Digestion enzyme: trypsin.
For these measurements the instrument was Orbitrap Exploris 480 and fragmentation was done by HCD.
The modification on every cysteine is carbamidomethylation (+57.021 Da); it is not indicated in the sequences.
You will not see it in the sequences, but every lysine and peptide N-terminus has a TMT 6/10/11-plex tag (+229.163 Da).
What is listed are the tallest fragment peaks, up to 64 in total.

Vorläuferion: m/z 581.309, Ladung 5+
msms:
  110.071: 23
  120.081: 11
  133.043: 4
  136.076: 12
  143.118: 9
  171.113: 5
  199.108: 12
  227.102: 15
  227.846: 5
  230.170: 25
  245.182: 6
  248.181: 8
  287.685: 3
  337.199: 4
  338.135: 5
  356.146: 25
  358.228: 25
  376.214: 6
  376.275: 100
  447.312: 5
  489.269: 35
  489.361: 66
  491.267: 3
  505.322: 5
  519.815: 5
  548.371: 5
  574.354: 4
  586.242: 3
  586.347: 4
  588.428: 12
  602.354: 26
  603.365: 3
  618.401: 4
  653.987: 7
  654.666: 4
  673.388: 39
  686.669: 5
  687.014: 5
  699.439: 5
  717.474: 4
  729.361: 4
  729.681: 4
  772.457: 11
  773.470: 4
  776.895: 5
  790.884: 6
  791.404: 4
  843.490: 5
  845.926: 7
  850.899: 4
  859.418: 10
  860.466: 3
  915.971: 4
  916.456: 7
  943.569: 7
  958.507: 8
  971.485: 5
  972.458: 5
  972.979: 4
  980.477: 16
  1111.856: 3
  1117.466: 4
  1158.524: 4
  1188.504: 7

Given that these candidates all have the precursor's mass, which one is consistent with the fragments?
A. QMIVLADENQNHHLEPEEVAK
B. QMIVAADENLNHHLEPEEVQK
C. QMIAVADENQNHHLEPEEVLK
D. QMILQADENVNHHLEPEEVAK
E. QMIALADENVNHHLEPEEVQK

Answer: C

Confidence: 99%
Fragment annotation:
376.275: y1 +K
489.361: y2 +L
245.182: y2(2+)
588.428: y3 +V
717.474: y4 +E
943.569: y6 +PE
358.228: b1 +Q
489.269: b2 +M
602.354: b3 +I
673.388: b4 +A
772.457: b5 +V
843.490: b6 +A
958.507: b7 +D
790.884: b12(2+)
859.418: b13(2+) +H
915.971: b14(2+) +L
980.477: b15(2+) +E
653.987: b15(3+)
729.361: b17(3+) +PE
850.899: b13-NH3(2+)
971.485: b15-H2O(2+)
574.354: a3
143.118: internal AV-CO
171.113: internal AV
199.108: internal EP-CO
227.102: internal EP
338.135: internal EPE-H2O
356.146: internal EPE
110.071: immonium H
230.170: intact tag